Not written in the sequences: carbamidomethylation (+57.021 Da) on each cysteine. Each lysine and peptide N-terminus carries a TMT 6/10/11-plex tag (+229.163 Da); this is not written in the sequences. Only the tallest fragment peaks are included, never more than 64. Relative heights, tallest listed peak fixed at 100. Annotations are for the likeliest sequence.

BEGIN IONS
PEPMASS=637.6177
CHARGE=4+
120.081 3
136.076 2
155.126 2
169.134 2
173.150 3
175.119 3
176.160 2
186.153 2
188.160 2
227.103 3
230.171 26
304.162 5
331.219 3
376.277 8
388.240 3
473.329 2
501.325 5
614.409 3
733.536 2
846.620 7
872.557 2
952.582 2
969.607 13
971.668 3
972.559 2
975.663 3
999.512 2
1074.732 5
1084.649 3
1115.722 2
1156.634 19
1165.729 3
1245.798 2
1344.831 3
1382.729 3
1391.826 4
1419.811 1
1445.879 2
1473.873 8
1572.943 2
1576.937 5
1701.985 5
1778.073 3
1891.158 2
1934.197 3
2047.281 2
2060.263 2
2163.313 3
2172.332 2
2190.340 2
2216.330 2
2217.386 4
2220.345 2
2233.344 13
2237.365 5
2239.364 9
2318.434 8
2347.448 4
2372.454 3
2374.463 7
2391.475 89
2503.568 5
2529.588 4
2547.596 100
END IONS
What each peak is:
* 175.119 = y(1)
* 872.557 = y(6)
* 969.607 = y(7)
* 1165.729 = y(9)
* 1391.826 = y(11)
* 1156.634 = b(8)
* 1382.729 = b(10)
* 952.582 = y(7)-NH3
* 120.081 = immonium F
* 230.171 = cleaved tag
Top hit: FNSLPRPDPEPVPPVGSKR
Confidence: 0.90
Not ruled out: n/a
Modified residues: only the fixed ones | Calculated monoisotopic mass: 2546.4375 Da | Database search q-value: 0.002 | Order not shown by the fragments: F1-D8, P9-E10, P11-V12, P14-K18

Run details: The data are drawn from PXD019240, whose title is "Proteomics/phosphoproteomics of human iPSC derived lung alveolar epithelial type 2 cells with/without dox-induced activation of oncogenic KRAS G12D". Sample from Homo sapiens. The digestion used trypsin. The data come from Q Exactive HF-X. Fragments with a clear isotope pattern were recalculated as singly charged ions.